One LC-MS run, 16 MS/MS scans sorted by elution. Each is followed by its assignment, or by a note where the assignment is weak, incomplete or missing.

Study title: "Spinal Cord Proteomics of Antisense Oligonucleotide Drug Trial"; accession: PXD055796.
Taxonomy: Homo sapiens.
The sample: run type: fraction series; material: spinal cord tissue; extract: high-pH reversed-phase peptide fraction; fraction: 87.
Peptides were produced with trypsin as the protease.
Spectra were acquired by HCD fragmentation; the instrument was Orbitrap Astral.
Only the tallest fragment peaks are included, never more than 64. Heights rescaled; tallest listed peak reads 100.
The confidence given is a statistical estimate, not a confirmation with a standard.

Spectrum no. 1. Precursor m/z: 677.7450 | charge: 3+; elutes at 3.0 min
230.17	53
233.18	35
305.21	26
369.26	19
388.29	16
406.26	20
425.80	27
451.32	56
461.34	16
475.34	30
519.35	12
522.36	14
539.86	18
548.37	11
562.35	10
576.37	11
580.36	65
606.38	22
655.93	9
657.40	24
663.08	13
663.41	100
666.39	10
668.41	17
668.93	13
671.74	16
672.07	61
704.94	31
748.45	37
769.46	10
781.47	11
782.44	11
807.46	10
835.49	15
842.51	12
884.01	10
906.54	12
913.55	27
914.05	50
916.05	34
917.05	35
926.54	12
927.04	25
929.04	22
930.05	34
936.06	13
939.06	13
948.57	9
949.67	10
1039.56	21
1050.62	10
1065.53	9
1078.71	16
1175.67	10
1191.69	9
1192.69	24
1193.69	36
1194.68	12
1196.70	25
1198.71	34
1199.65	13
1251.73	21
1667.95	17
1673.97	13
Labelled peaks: 305.21 [cleaved tag] | 369.26 [b1^2+] | 425.80 [b2^2+] | 451.32 [y1] | 475.34 [b3^2+] | 539.86 [b4^2+] | 562.35 [y2-18] | 580.36 [y2] | 671.74 [precursor-17^3+] | 672.07 [precursor-17^3+ 13C] | 781.47 [b8-18^2+] | 949.67 [b3] | 1078.71 [b4]
Sequence: (tmtpro)-K(tmtpro)LVEESREK(tmtpro) selected as M+1
Estimated confidence: 0.90
Species: Homo sapiens

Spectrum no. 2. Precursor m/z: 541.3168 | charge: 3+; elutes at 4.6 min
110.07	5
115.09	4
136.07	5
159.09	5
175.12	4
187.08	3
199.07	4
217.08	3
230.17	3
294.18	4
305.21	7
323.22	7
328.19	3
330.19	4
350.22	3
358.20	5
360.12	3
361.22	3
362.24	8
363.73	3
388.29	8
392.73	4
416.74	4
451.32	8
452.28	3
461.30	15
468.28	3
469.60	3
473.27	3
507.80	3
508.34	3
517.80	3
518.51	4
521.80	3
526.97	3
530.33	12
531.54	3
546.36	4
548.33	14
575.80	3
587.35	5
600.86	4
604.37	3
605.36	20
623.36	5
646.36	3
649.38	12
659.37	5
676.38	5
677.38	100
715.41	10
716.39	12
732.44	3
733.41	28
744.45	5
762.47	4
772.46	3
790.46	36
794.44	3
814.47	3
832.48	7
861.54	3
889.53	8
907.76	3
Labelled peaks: 199.07 [int(SE-18)] | 217.08 [int(SE)] | 305.21 [cleaved tag] | 362.24 [b1] | 416.74 [y5^2+] | 451.32 [y1] | 461.30 [b2] | 508.34 [y2] | 530.33 [b3-18] | 548.33 [b3] | 587.35 [y3-18] | 605.36 [y3] | 649.38 [a4] | 659.37 [b4-18] | 677.38 [b4] | 715.41 [y4-18] | 716.39 [y4-17] | 733.41 [y4] | 762.47 [a5] | 772.46 [b5-18] | 790.46 [b5] | 832.48 [y5] | 861.54 [a6] | 889.53 [b6]
Sequence: (tmtpro)-GVSEIVQN(-nh3)GK(tmtpro)
Estimated confidence: 0.70

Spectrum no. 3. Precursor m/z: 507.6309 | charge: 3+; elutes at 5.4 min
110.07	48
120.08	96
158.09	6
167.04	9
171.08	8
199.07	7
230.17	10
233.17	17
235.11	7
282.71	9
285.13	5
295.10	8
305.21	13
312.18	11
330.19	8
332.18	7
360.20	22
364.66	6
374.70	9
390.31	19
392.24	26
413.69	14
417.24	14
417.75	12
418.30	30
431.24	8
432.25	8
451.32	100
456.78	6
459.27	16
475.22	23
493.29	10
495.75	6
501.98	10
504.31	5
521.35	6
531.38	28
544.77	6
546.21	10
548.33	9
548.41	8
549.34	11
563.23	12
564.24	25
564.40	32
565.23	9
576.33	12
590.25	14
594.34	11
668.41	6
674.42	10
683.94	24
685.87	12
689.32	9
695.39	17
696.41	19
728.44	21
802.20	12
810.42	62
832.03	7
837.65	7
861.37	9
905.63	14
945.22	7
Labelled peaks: 120.08 [imm(F)] | 282.71 [y2^2+] | 305.21 [cleaved tag] | 392.24 [b1] | 451.32 [y1] | 493.29 [b2] | 564.40 [y2] | 576.33 [b3-18] | 594.34 [b3] | 695.39 [b4] | 810.42 [b5]
Sequence: (tmtpro)-STTTDFIK(tmtpro)
Estimated confidence: 0.99
Error: -2.3 ppm; Species: Homo sapiens

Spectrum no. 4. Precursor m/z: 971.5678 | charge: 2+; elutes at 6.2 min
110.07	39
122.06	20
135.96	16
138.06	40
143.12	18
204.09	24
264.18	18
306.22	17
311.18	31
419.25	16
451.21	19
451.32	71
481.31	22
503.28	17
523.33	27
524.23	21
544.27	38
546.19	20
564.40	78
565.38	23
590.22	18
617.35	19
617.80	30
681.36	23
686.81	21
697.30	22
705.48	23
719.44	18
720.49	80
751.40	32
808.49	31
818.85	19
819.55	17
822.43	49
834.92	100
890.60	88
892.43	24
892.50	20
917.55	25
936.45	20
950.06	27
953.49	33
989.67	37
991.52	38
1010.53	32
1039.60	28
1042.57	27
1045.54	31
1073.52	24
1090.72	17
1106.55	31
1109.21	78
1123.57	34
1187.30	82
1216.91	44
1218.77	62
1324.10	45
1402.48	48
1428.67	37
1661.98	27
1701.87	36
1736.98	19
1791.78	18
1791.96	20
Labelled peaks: 451.32 [y1] | 503.28 [b2-64] | 564.40 [y2] | 681.36 [b10-17^2+] | 720.49 [y4] | 819.55 [y5] | 890.60 [y6] | 936.45 [b5-17] | 989.67 [y7] | 1090.72 [y8] | 1106.55 [b7-17] | 1123.57 [b7]
Sequence: (tmtpro)-DM(ox)RQ(deam)TVAVGVIK(tmtpro)
Estimated confidence: 0.90
Error: -0.2 ppm

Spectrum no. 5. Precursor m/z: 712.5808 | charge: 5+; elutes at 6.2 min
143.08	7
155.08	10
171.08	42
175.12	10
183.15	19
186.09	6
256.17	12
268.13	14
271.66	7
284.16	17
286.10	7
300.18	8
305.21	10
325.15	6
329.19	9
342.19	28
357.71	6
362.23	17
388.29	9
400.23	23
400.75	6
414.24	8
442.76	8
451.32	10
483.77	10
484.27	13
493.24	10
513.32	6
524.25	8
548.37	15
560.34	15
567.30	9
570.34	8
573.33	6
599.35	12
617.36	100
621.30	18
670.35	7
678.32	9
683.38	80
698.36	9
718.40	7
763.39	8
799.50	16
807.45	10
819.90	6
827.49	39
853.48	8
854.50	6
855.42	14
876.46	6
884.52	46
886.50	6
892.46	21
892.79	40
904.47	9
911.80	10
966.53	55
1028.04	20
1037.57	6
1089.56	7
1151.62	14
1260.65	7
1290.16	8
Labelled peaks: 143.08 [int(P(ox)G-28)] | 155.08 [int(GP)] | 171.08 [int(P(ox)G)] | 175.12 [y1] | 186.09 [int(GQ)] | 268.13 [int(GPP(ox))] | 284.16 [int(P(ox)GL)] | 286.10 [int(P(ox)GD)] | 305.21 [cleaved tag] | 325.15 [int(GPP(ox)G)] | 329.19 [y3] | 342.19 [y7^2+] | 362.23 [b1] | 400.23 [y4] | 483.77 [y10^2+] | 484.27 [y10^2+ 13C] | 493.24 [int(PP(ox)GPAG)] | 513.32 [y5] | 524.25 [int(P(ox)GPAGQ)] | 560.34 [b3] | 570.34 [y6] | 599.35 [b4-18] | 617.36 [b4] | 683.38 [y7] | 718.40 [int(P(ox)GDK(tmtpro))] | 799.50 [a6] | 827.49 [b6] | 853.48 [y9] | 884.52 [b7] | 892.46 [y26^3+] | 892.79 [y26^3+ 13C] | 904.47 [int(P(ox)GDK(tmtpro)GE)] | 966.53 [y10] | 1028.04 [y19^2+] | 1037.57 [y11] | 1151.62 [b10]
Sequence: (tmtpro)-GPTGPIGPP(ox)GPAGQP(ox)GDK(tmtpro)GEGGAP(ox)GLP(ox)GIAGPR
Estimated confidence: 0.60

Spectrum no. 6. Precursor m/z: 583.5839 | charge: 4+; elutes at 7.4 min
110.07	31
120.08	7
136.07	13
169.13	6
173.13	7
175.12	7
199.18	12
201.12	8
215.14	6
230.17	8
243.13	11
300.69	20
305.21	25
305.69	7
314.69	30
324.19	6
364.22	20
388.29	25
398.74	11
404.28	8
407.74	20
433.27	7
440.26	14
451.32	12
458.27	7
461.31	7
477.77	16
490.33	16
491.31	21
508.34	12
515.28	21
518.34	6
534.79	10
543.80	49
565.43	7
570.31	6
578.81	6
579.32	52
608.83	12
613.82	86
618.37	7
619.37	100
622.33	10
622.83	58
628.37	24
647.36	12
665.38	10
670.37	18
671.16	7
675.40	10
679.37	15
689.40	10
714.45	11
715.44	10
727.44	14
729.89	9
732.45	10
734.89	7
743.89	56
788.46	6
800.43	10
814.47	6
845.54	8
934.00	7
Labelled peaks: 110.07 [imm(H)] | 173.13 [int(SL-28)] | 201.12 [int(SL)] | 215.14 [int(LE-28)] | 243.13 [int(LE)] | 305.21 [cleaved tag] | 305.69 [b3-18^2+] | 314.69 [b3^2+] | 364.22 [b4^2+] | 398.74 [b5-18^2+] | 404.28 [b1] | 407.74 [b5^2+] | 451.32 [y1] | 458.27 [b6^2+] | 477.77 [b7-18^2+] | 490.33 [y2-18] | 491.31 [b2] | 508.34 [y2] | 515.28 [b8^2+] | 534.79 [b9-18^2+] | 543.80 [b9^2+] | 570.31 [b10-18^2+] | 579.32 [b10^2+] | 613.82 [b11-18^2+] | 619.37 [y3] | 622.83 [b11^2+] | 628.37 [b3] | 670.37 [b12-18^2+] | 679.37 [b12^2+] | 714.45 [y4-18] | 727.44 [b4] | 732.45 [y4] | 734.89 [b13-18^2+] | 743.89 [b13^2+] | 800.43 [b14^2+] | 814.47 [b5] | 845.54 [y5]
Sequence: (tmtpro)-VSHVSTGGGASLELLE(-h2o)GK(tmtpro)
Estimated confidence: 0.85
Error: -1.1 ppm

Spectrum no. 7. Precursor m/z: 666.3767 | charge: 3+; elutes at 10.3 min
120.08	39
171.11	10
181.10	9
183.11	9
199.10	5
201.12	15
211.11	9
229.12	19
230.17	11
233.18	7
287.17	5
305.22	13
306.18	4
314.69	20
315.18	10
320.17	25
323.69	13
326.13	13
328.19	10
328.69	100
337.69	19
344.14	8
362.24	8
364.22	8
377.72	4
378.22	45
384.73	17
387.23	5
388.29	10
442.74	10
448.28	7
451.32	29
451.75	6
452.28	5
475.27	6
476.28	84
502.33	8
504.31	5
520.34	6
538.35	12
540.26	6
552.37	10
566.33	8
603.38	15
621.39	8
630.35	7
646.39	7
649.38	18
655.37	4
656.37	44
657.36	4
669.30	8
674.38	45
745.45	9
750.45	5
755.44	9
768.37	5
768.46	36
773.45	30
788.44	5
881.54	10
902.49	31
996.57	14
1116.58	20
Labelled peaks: 120.08 [imm(F)] | 183.11 [int(TV-18)] | 201.12 [int(TV)] | 211.11 [int(VE-18)] | 229.12 [int(VE)] | 305.22 [cleaved tag] | 326.13 [int(EVD-18)] | 328.19 [int(VEV)] | 344.14 [int(EVD)] | 362.24 [b1] | 384.73 [y4^2+] | 448.28 [a2] | 451.32 [y1] | 476.28 [b2] | 520.34 [y2-18] | 538.35 [y2] | 603.38 [y3-18] | 621.39 [y3] | 646.39 [a4] | 656.37 [b4-18] | 657.36 [b4-17] | 674.38 [b4] | 745.45 [a5] | 750.45 [y4-18] | 755.44 [b5-18] | 768.46 [y4] | 773.45 [b5] | 881.54 [y5] | 902.49 [b6] | 996.57 [y6] | 1116.58 [b8]
Sequence: (tmtpro)-GNPTVEVDLFT(-h2o)SK(tmtpro)
Estimated confidence: 0.55
Not ruled out: (tmtpro)-GNPTVEVDLFTS(-h2o)K(tmtpro) (confidence 0.35)
The doubt is over which residue is modified.
Species: Homo sapiens

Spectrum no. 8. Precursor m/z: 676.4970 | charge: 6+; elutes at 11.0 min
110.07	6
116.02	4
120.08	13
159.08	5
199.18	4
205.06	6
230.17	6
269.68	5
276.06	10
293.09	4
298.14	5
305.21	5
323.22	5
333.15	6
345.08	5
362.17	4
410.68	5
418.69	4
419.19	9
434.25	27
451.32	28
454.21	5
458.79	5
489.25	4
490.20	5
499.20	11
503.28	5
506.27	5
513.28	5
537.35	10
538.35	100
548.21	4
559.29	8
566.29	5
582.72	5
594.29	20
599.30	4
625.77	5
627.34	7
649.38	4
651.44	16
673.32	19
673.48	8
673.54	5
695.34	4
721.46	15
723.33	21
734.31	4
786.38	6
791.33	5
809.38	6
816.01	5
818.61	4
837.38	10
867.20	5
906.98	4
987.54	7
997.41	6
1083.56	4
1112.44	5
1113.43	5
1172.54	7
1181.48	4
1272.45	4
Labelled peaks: 110.07 [imm(H)] | 120.08 [imm(F)] | 159.08 [int(GT)] | 205.06 [int(GM(ox))] | 269.68 [y2^2+] | 276.06 [int(C(cam)D)] | 305.21 [cleaved tag] | 333.15 [int(QGF)] | 434.25 [b1] | 451.32 [y1] | 538.35 [y2] | 566.29 [a2] | 594.29 [b2] | 651.44 [y3] | 673.32 [precursor-17^6+] | 695.34 [a3] | 723.33 [b3] | 809.38 [a4] | 837.38 [b4] | 997.41 [b5] | 1112.44 [b6] | 1272.45 [b7]
Sequence: (tmtpro)-EC(cam)ENC(cam)DC(cam)LQGFQLTHSLGGGTGSGM(ox)GTLLISK(tmtpro) selected as M+2
Estimated confidence: 0.85
Species: Homo sapiens

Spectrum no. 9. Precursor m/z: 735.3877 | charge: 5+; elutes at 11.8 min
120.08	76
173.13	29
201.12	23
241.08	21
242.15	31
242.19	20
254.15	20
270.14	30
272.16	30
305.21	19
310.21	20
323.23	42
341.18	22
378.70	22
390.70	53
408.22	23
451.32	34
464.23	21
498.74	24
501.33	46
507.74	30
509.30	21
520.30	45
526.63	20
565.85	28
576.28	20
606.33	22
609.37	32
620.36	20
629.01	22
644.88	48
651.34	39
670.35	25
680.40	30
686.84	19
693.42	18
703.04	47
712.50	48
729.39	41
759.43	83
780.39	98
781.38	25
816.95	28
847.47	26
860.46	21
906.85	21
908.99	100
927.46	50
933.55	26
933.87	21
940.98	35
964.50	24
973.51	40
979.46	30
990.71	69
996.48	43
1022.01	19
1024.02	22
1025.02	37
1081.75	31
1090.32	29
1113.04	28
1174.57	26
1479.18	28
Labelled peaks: 120.08 [imm(F)] | 173.13 [int(SI-28)] | 201.12 [int(SI)] | 242.15 [int(IQ)] | 254.15 [int(ISA-18)] | 272.16 [int(ISA)] | 305.21 [cleaved tag] | 451.32 [y1] | 501.33 [y6^2+] | 520.30 [b2] | 565.85 [y7^2+] | 606.33 [y15^3+] | 609.37 [y8^2+] | 644.88 [y9^2+] | 651.34 [b3] | 680.40 [y10^2+] | 759.43 [y12^2+] | 780.39 [b4] | 816.95 [y13^2+] | 860.46 [y14^2+] | 908.99 [y15^2+] | 927.46 [b5] | 964.50 [y16-18^2+] | 973.51 [y16^2+] | 996.48 [b6-18]
Sequence: (tmtpro)-SQMEFSISALSIQEPSN(deam)GTAASEPRPLSK(tmtpro) selected as M+1
Estimated confidence: 0.90
Species: Homo sapiens

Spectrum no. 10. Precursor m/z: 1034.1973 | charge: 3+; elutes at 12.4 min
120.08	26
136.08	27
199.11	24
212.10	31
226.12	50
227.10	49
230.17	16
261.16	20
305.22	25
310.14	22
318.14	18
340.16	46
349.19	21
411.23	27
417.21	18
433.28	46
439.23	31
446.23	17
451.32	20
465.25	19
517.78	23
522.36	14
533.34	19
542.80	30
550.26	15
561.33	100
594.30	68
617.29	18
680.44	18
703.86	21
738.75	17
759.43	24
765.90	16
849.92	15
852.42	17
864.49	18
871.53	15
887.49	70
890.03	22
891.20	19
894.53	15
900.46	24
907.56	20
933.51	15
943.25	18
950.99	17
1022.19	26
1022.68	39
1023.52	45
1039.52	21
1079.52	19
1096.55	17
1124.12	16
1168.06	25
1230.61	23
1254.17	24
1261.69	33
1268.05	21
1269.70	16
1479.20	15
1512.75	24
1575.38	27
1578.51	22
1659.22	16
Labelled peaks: 120.08 [imm(F)] | 136.08 [imm(Y)] | 318.14 [int(PGY)] | 340.16 [int(PNQ)] | 417.21 [int(PGYV)] | 433.28 [b1] | 439.23 [int(NLPN)] | 533.34 [a2] | 561.33 [b2] | 594.30 [y5] | 759.43 [b4] | 887.49 [b5] | 1039.52 [y9] | 1079.52 [y10-17] | 1096.55 [y10] | 1261.69 [b8] | 1512.75 [y14]
Sequence: (tmtpro)-QQPTQFINPETPGYVGFANLPNQVH
Estimated confidence: 0.90
Error: -1.2 ppm; Species: Homo sapiens

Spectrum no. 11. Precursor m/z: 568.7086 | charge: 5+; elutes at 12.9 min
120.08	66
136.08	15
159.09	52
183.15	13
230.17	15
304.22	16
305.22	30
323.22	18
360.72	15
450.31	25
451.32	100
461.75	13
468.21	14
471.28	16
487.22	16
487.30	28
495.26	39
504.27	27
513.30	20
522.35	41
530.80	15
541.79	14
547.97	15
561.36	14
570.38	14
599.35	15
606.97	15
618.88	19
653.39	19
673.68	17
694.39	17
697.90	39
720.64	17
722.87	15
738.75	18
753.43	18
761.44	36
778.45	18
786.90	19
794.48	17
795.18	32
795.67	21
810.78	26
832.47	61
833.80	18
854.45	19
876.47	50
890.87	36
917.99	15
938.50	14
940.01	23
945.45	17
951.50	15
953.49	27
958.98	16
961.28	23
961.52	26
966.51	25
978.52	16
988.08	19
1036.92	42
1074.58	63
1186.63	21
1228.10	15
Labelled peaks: 120.08 [imm(F)] | 159.09 [imm(W)] | 451.32 [y1] | 522.35 [y2] | 761.44 [b4] | 832.47 [b5] | 938.50 [y11^2+]
Sequence: (tmtpro)-LLDDAMAADK(tmtpro)SDEWFAK(tmtpro) selected as M+1
Estimated confidence: 0.80

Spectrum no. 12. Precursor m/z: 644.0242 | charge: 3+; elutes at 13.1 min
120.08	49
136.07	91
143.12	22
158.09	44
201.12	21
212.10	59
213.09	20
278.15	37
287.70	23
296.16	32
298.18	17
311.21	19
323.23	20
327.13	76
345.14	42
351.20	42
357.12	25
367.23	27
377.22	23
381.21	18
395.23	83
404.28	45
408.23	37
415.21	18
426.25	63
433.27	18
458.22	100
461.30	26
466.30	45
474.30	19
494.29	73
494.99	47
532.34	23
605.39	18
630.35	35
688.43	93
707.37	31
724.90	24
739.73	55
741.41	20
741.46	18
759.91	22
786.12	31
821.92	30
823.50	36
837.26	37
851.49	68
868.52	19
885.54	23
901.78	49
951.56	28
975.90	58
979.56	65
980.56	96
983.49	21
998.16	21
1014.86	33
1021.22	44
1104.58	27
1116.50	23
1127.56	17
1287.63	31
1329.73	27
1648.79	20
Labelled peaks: 136.07 [imm(Y)] | 212.10 [int(PGG)] | 296.16 [int(PPT)] | 298.18 [int(PTV)] | 327.13 [int(PGGD)] | 395.23 [int(PPTV)] | 404.28 [b1] | 458.22 [y5] | 461.30 [b2] | 494.29 [int(PPTVV)] | 688.43 [b4] | 823.50 [a5] | 851.49 [b5] | 951.56 [a6] | 979.56 [b6]
Sequence: (tmtpro)-VGINYQPPTVVPGGDL
Estimated confidence: 0.90
Error: -1.3 ppm

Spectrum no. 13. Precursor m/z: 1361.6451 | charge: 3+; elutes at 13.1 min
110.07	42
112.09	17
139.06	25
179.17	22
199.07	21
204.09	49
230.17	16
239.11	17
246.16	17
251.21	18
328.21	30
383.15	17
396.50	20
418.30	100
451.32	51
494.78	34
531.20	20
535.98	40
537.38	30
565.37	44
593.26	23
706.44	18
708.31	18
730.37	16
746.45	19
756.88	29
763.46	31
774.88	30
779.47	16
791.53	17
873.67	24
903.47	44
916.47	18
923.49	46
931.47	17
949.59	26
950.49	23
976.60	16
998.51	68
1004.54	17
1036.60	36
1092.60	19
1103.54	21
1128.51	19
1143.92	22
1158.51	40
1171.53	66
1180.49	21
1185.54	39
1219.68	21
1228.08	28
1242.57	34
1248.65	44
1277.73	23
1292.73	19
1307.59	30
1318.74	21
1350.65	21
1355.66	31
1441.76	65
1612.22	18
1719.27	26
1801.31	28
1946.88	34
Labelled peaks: 110.07 [imm(H)] | 418.30 [b1] | 451.32 [y1] | 537.38 [a2] | 565.37 [b2] | 706.44 [y4] | 746.45 [y5-17] | 763.46 [y5] | 923.49 [y6] | 1092.60 [b7] | 1103.54 [y17^2+] | 1128.51 [b17^2+] | 1185.54 [b18^2+] | 1248.65 [y9] | 1946.88 [b15-17]
Sequence: (tmtpro)-LFPN(deam)SLDQTDMHGDSEYNIM(ox)FGPDIC(cam)GPGTK(tmtpro) selected as M+1
Estimated confidence: 0.65
Not ruled out: (tmtpro)-LFPNSLDQTDMHGDSEYNIM(ox)FGPDIC(cam)GPGTK(tmtpro) selected as M+2 (confidence 0.10); (tmtpro)-LFPNSLDQTDMHGDSEYN(deam)IM(ox)FGPDIC(cam)GPGTK(tmtpro) selected as M+1 (confidence 0.10); (tmtpro)-LFPNSLDQTDM(ox)HGDSEYNIMFGPDIC(cam)GPGTK(tmtpro) selected as M+2 (confidence 0.05)
Species: Homo sapiens

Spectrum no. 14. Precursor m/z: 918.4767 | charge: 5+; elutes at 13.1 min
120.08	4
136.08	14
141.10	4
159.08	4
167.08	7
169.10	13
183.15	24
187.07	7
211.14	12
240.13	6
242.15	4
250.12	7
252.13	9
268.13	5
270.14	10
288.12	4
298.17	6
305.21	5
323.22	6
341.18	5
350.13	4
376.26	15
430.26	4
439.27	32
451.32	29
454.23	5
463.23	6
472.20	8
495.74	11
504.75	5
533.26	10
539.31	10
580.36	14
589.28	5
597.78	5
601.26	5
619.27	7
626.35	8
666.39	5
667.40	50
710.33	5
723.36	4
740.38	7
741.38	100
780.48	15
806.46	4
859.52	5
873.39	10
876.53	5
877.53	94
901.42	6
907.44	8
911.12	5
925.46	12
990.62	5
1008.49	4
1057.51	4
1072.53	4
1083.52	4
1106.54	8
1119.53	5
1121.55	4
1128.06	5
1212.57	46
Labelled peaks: 136.08 [imm(Y)] | 141.10 [int(PA-28)] | 159.08 [int(TG)] | 169.10 [int(PA)] | 183.15 [int(LP-28)] | 187.07 [int(GE)] | 211.14 [int(LP)] | 242.15 [int(LQ)] | 252.13 [int(PAT-18)] | 270.14 [int(PAT)] | 288.12 [int(TGE)] | 298.17 [int(PLS)] | 305.21 [cleaved tag] | 350.13 [int(YGE)] | 376.26 [b1] | 430.26 [y5-18^2+] | 439.27 [y5^2+] | 451.32 [y1] | 472.20 [int(PSTGE)] | 539.31 [b2] | 580.36 [y2] | 619.27 [int(PATYGE)] | 626.35 [b3] | 667.40 [y3] | 723.36 [b4-18] | 741.38 [b4] | 780.48 [y4] | 859.52 [y5-18] | 877.53 [y5] | 907.44 [b6-18] | 925.46 [b6] | 990.62 [y6] | 1008.49 [b7-18] | 1083.52 [b8] | 1212.57 [b9]
Sequence: (tmtpro)-AYSDPSTGEPATYGELQQRC(cam)RPDQLTGLSLLPLSEK(tmtpro) selected as M+2
Estimated confidence: 0.35
Not ruled out: (tmtpro)-AYSDPSTGEPATYGELQQRC(cam)RPDQ(deam)LTGLSLLPLSEK(tmtpro) selected as M+1 (confidence 0.20); (tmtpro)-AYSDPSTGEPATYGELQ(deam)QRC(cam)RPDQLTGLSLLPLSEK(tmtpro) selected as M+1 (confidence 0.20); (tmtpro)-AYSDPSTGEPATYGELQQ(deam)RC(cam)RPDQLTGLSLLPLSEK(tmtpro) selected as M+1 (confidence 0.20)
The extra dalton could be deamidation or an isotope peak.
Species: Homo sapiens

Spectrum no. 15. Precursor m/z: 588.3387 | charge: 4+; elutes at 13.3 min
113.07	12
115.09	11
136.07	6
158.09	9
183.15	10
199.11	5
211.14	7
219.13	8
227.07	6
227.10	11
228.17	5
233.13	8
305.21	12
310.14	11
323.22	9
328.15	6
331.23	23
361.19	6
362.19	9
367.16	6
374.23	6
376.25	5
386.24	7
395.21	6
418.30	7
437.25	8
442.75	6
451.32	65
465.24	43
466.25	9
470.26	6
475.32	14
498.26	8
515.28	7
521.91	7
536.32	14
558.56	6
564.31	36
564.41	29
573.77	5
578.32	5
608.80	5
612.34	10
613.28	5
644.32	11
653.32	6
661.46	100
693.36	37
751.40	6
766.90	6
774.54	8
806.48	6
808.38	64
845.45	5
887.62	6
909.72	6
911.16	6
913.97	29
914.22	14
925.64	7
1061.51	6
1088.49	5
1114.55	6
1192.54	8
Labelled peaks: 183.15 [int(LP-28)] | 199.11 [int(PE-28)] | 211.14 [int(LP)] | 227.10 [int(PE)] | 305.21 [cleaved tag] | 310.14 [int(PET-18)] | 328.15 [int(PET)] | 331.23 [y3^2+] | 437.25 [a1] | 451.32 [y1] | 465.24 [b1] | 536.32 [a2] | 564.31 [b2] | 564.41 [y2] | 661.46 [y3] | 693.36 [b3] | 774.54 [y4] | 808.38 [b4] | 887.62 [y5] | 1192.54 [b8]
Sequence: (tmtpro)-C(cam)VEDPETGLRLLPLK(tmtpro) selected as M+2
Estimated confidence: 0.90
Species: Homo sapiens

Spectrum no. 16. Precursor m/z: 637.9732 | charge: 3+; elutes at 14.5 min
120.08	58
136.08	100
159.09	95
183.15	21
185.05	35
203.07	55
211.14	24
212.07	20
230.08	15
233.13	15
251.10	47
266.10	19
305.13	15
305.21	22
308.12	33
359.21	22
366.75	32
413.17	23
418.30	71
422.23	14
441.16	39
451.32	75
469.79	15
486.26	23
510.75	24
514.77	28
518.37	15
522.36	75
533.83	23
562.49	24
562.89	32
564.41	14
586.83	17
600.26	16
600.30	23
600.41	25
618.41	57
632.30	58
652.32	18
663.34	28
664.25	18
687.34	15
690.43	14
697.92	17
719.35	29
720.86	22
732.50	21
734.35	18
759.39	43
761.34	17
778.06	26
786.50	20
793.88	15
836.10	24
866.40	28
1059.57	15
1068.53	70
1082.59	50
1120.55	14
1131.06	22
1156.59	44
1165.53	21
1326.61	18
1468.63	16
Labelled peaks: 120.08 [imm(F)] | 136.08 [imm(Y)] | 159.09 [imm(W)] | 203.07 [y2-17] | 305.21 [cleaved tag] | 308.12 [int(GYS)] | 418.30 [b1] | 600.41 [b3-18] | 618.41 [b3] | 632.30 [precursor-17^3+] | 786.50 [b4-18] | 1082.59 [b6]
Sequence: (tmtpro)-LISWYDNEFGYSN
Estimated confidence: 0.55